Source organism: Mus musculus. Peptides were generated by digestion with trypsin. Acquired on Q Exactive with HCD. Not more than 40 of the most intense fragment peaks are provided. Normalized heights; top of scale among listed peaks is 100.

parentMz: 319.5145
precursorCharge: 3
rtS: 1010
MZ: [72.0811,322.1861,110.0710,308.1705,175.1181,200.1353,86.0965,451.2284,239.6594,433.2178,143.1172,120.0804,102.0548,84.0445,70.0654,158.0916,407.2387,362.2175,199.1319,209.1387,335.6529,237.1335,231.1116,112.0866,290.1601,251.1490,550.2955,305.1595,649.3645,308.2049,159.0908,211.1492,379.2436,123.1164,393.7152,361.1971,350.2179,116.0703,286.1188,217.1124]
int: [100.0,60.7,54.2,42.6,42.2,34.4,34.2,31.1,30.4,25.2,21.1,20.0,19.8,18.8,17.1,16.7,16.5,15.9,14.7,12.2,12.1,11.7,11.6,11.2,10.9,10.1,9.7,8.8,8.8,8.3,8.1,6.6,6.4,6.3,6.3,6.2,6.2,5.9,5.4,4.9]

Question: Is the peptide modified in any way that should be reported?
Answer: No, there is none to report.

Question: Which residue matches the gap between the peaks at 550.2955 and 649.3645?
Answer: The gap equals 99.0690 and corresponds to valine (V), which has a residue mass of 99.0684.

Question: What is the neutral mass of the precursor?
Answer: 955.522 Da, calculated as (m/z − 1.00728) × 3.

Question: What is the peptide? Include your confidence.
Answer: GLHVVEFR - secure

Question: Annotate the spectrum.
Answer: 175.1181 -> y1, 322.1861 -> y2, 451.2284 -> y3, 550.2955 -> y4, 649.3645 -> y5, 393.7152 -> y6^2+, 308.1705 -> b3, 407.2387 -> b4, 158.0916 -> y1-NH3, 305.1595 -> y2-NH3, 433.2178 -> y3-H2O, 217.1124 -> y3-H2O^2+, 290.1601 -> b3-H2O, 143.1172 -> a2, 379.2436 -> a4, 209.1387 -> int HV-CO, 237.1335 -> int HV, 251.1490 -> int LH, 350.2179 -> int LHV, 72.0811 -> imm(V), 84.0445 -> imm(E-H2O), 86.0965 -> imm(L/I), 102.0548 -> imm(E), 110.0710 -> imm(H), 112.0866 -> imm(R-NH3), 120.0804 -> imm(F)

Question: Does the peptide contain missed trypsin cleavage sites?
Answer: None present.

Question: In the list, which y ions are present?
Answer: y1, y2, y3, y4, y5 and y6.

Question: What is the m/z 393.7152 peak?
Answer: m/z 393.7152 is labelled y6^2+, which refers to the last 6 residues (HVVEFR), charge 2+.